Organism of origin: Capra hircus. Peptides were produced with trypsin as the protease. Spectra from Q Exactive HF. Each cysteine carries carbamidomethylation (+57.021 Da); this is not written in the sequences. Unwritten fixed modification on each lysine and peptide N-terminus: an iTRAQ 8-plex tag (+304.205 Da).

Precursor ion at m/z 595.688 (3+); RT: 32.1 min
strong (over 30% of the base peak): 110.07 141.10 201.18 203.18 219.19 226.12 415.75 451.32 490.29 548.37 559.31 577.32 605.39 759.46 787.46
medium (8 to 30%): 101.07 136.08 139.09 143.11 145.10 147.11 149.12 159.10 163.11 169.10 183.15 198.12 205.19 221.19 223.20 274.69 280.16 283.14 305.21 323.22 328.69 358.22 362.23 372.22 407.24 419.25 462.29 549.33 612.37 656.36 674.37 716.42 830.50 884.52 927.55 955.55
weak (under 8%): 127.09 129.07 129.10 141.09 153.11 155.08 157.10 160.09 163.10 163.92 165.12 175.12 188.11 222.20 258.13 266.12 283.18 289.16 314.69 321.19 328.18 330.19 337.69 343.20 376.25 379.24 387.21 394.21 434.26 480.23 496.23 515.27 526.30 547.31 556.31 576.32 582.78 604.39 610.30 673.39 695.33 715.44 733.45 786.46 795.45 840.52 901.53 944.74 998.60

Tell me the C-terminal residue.
Residue: lysine (K).

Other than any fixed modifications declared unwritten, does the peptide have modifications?
Negative.

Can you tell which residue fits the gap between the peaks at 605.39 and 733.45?
Subtraction gives 128.06, which matches the residue mass of glutamine (Q) (128.06).

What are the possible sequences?
1) GGASPLPAPQGPK, probability 99%

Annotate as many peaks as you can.
101.07: Imm-Q
127.09: internal GP-CO
129.07: internal GA
155.08: internal GP
169.10: internal PA
198.12: internal PQ-CO
226.12: internal PQ
274.69: y2^2
283.14: internal PQG
305.21: tag ion
362.23: b1
407.24: y5-NH3^2
415.75: y5^2
419.25: b2
451.32: y1
462.29: a3
490.29: b3
548.37: y2
549.33: a4
559.31: b4-H2O
577.32: b4
605.39: y3
656.36: b5-H2O
674.37: b5
715.44: y4-H2O
716.42: y4-NH3
733.45: y4
759.46: a6
787.46: b6
830.50: y5
884.52: b7
901.53: y6
927.55: a8
955.55: b8
998.60: y7

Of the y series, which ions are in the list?
y1, y2, y3, y4, y5, y6 and y7.